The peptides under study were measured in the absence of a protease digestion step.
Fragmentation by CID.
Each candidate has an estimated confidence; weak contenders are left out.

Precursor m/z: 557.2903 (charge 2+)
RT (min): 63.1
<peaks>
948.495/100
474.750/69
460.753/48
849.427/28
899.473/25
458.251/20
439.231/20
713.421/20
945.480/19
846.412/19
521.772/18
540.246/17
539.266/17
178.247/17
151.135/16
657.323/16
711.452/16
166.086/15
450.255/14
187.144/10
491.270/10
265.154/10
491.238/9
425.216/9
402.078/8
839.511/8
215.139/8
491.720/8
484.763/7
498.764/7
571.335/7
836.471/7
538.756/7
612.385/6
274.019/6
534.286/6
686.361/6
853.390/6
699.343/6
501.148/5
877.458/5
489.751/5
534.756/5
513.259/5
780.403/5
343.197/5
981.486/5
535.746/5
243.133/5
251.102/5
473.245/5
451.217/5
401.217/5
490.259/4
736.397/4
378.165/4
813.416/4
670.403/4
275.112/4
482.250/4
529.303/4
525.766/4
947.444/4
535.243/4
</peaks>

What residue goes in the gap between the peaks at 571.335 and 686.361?
The gap comes to 115.026. The residue that fits is aspartate (D), residue mass 115.027.

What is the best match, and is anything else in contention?
APVFRDYVF (0.99)

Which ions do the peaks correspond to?
166.086 y1
265.154 y2
378.165 int. DYV
425.216 b7(2+)
473.245 y7(2+)
474.750 b8(2+)
513.259 y8-NH3(2+)
521.772 y8(2+)
571.335 b5
686.361 b6
699.343 y5
846.412 y6
849.427 b7
945.480 y7
948.495 b8

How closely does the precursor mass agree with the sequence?
That is an error of +0.5 ppm, since the calculated m/z is 557.2900.

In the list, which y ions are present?
y1, y2, y5, y6, y7 and y8.

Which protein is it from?
Adenosine deaminase 2 (ADA2, Q9NZK5), residues 221 to 229.

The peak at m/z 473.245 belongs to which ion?
That peak, m/z 473.245, is y7(2+): the last 7 residues (VFRDYVF), charge 2+.